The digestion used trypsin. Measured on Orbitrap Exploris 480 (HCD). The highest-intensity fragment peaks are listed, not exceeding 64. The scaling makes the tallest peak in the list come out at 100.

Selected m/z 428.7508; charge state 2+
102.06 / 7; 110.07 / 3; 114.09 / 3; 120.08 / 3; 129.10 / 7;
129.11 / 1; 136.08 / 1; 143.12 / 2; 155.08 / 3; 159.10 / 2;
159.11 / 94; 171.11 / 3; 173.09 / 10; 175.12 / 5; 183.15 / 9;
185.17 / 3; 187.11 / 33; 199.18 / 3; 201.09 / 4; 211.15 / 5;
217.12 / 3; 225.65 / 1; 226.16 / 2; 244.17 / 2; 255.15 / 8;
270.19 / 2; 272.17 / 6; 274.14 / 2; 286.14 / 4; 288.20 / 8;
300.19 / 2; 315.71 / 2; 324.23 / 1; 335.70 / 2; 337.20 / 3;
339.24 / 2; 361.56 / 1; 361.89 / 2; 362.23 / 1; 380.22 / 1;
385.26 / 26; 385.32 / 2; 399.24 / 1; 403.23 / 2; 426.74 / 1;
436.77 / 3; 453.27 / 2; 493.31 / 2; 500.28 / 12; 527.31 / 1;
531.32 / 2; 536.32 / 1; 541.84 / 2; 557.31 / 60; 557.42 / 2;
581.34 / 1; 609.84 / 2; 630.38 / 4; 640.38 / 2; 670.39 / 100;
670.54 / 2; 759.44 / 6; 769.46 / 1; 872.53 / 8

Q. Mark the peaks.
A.
175.12	y1 +R
272.17	y2 +P
385.26	y3 +L
500.28	y4 +D
557.31	y5 +G
670.39	y6 +L
335.70	y6²⁺
769.46	y7 +V
187.11	b2 +SV
300.19	b3 +L
255.15	y2-NH3
159.11	a2
143.12	int LG-CO
171.11	int LG
183.15	int LP-CO
211.15	int LP
286.14	int LGD
129.11	immonium R

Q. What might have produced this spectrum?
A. SVLGDLPR
Confidence: near certain

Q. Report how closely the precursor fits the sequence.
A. Calculated m/z 428.7480 implies an error of +6.6 ppm.

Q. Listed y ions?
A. y1, y2, y3, y4, y5, y6 and y7.

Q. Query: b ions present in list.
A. b2 and b3.